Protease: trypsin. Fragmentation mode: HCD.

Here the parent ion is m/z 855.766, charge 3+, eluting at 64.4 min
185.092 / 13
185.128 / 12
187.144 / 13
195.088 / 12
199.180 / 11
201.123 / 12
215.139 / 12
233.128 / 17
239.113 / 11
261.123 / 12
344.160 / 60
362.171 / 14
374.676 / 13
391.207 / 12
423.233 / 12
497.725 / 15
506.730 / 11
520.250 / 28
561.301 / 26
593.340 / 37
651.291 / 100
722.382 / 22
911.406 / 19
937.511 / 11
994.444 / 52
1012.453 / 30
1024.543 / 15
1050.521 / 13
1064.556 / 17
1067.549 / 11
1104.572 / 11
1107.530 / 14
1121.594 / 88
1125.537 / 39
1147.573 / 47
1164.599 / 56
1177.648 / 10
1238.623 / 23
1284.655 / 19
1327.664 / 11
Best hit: not identified
Measured neutral mass: 2564.276 Da